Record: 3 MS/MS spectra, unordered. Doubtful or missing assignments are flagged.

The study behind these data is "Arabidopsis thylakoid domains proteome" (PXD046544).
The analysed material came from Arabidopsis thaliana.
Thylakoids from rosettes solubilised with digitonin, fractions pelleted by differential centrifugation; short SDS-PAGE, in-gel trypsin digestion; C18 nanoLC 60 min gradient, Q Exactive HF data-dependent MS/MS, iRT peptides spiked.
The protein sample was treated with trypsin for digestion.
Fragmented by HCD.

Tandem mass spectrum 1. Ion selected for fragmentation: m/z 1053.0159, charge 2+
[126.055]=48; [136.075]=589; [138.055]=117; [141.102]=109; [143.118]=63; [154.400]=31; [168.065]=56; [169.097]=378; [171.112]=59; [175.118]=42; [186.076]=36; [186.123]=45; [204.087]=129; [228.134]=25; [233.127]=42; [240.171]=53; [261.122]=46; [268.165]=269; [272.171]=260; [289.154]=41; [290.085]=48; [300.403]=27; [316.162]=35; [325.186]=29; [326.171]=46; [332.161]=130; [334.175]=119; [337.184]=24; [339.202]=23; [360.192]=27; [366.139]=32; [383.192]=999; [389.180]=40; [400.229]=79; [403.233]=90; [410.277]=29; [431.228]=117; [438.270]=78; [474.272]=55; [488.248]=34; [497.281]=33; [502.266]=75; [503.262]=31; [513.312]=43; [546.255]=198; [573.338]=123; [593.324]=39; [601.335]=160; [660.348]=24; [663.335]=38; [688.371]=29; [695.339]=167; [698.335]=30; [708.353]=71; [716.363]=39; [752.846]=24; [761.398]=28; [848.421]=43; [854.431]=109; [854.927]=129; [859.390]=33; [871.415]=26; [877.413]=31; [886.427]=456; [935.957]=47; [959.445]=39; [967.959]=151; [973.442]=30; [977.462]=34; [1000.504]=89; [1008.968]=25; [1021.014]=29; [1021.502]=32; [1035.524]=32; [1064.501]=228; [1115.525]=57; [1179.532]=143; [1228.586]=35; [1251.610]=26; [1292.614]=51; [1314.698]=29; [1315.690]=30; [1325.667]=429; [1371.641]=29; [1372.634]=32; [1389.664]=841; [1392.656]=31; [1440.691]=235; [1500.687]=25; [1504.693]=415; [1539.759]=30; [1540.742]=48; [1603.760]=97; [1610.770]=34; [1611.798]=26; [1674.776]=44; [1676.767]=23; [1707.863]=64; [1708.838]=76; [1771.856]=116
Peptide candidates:
  GIYPAVDPLDST(fo)STM(ox)LQPR [0.55]
  GIYPAVDPLDSTS(fo)TM(ox)LQPR [0.20]
  GIYPAVDPLDS(fo)TSTM(ox)LQPR [0.15]
These differ only in where the modification sits.
Fragment matches (top candidate):
* 136.08 = immonium Y
* 141.10 = internal PA-CO
* 143.12 = a2
* 169.10 = internal PA
* 171.11 = b2
* 175.12 = y1
* 233.13 = internal YP-CO
* 261.12 = internal YP
* 268.17 = internal PAV
* 272.17 = y2
* 316.16 = b3-H2O
* 326.17 = internal DPL
* 332.16 = internal YPA
* 334.18 = b3
* 339.20 = internal LQP
* 383.19 = internal PAVD
* 400.23 = y3
* 403.23 = a4
* 431.23 = b4
* 474.27 = a5
* 502.27 = b5
* 513.31 = y4
* 573.34 = a6
* 593.32 = internal PAVDPL
* 601.34 = b6
* 660.35 = y5
* 663.34 = y12-CH4SO++
* 695.34 = y12++
* 716.36 = b7
* 752.85 = y13++
* 761.40 = y6
* 848.42 = y7
* 854.43 = y16-CH4SO++
* 854.93 = y16-CH4SO++ isotope
* 886.43 = y16++
* 935.96 = y17-CH4SO++
* 967.96 = y17++
* 977.46 = y8
* 1000.50 = y9-CH4SO
* 1021.01 = precursor-CH4SO++
* 1064.50 = y9
* 1115.53 = y10-CH4SO
* 1179.53 = y10
* 1292.61 = y11
* 1325.67 = y12-CH4SO
* 1372.63 = y12-NH3
* 1389.66 = y12
* 1440.69 = y13-CH4SO
* 1504.69 = y13
* 1539.76 = y14-CH4SO
* 1603.76 = y14
* 1771.86 = y16

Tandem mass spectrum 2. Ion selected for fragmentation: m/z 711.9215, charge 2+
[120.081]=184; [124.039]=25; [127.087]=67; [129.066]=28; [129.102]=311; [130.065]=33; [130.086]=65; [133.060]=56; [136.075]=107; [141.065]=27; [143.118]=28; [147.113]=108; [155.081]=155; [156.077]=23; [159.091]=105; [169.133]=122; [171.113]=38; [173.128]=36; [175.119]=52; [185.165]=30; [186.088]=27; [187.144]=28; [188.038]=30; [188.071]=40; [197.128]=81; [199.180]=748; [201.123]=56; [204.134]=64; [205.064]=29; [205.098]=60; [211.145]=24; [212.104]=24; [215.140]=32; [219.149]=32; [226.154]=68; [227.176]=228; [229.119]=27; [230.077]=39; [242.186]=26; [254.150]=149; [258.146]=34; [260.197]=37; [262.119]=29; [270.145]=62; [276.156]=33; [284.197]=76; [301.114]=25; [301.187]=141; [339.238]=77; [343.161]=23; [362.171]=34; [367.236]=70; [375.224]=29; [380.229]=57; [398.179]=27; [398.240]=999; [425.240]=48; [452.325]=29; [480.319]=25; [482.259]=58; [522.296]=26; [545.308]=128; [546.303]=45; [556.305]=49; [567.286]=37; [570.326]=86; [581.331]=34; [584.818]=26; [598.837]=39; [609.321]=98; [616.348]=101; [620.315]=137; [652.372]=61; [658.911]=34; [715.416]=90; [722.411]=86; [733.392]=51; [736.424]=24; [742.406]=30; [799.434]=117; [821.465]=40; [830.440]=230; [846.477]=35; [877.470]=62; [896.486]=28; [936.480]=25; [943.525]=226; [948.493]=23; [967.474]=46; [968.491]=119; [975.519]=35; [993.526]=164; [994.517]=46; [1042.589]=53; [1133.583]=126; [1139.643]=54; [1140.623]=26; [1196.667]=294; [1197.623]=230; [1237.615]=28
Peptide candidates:
  IIGPVLDVAFPPGK [0.99]
Fragment matches:
* 120.08 = immonium F
* 127.09 = internal GP-CO
* 129.10 = y1-H2O
* 130.09 = y1-NH3
* 143.12 = internal IG-CO
* 147.11 = y1
* 155.08 = internal GP
* 169.13 = internal PV-CO
* 171.11 = internal IG
* 197.13 = internal PV
* 199.18 = a2
* 201.12 = internal LD-CO
* 204.13 = y2
* 227.18 = b2
* 229.12 = internal LD
* 254.15 = internal GPV
* 284.20 = b3
* 301.19 = y3
* 367.24 = internal IGPV
* 380.23 = y4-H2O
* 398.24 = y4
* 425.24 = internal PVLD
* 452.33 = a5
* 480.32 = b5
* 545.31 = y5
* 570.33 = y11++
* 598.84 = y12++
* 616.35 = y6
* 715.42 = y7
* 830.44 = y8
* 943.53 = y9
* 1042.59 = y10
* 1139.64 = y11
* 1196.67 = y12

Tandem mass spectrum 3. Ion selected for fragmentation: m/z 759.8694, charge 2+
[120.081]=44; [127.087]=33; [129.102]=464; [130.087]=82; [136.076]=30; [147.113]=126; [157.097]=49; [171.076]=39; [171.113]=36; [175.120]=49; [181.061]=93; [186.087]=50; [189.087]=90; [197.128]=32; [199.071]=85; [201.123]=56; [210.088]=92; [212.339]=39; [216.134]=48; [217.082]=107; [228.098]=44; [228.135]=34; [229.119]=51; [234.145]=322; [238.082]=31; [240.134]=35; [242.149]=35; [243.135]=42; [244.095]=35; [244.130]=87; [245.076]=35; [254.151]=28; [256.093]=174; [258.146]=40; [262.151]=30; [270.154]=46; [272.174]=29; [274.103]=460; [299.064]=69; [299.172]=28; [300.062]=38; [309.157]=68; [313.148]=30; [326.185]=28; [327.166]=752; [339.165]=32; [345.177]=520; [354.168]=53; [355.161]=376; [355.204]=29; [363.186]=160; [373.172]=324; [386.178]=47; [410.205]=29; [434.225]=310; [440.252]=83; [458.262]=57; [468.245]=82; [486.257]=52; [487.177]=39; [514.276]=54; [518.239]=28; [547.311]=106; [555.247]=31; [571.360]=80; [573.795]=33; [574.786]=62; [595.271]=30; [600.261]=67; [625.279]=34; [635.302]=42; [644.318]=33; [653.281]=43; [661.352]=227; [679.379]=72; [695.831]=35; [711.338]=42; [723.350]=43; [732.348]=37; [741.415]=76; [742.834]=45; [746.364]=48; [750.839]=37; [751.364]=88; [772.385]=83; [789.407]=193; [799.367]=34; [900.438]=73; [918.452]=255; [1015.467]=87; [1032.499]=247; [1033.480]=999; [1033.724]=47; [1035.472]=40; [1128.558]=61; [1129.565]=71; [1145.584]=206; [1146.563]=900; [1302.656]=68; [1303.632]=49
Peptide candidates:
  ESGVIN(deam)EQNLAESK [0.50]
  ESGVIN(deam)EQNIAESK [0.50]
Leucine and isoleucine cannot be told apart here.
Fragment matches (top candidate):
* 129.10 = y1-H2O
* 130.09 = y1-NH3
* 147.11 = y1
* 157.10 = internal GV
* 189.09 = a2
* 199.07 = b2-H2O
* 201.12 = internal IN(deam)-CO
* 216.13 = y2-H2O
* 217.08 = b2
* 228.14 = internal NL
* 229.12 = internal IN(deam)
* 234.15 = y2
* 244.13 = internal SGV
* 245.08 = internal N(deam)E
* 256.09 = b3-H2O
* 274.10 = b3
* 299.17 = internal NLA
* 345.18 = y3-H2O
* 355.16 = b4-H2O
* 363.19 = y3
* 373.17 = b4
* 434.23 = y4
* 458.26 = a5
* 468.25 = b5-H2O
* 486.26 = b5
* 487.18 = internal N(deam)EQN
* 547.31 = y5
* 661.35 = y6
* 772.39 = y7-NH3
* 789.41 = y7
* 900.44 = y8-H2O
* 918.45 = y8
* 1015.47 = y9-H2O
* 1033.48 = y9
* 1128.56 = y10-H2O
* 1129.57 = y10-H2O isotope
* 1146.56 = y10
* 1302.66 = y12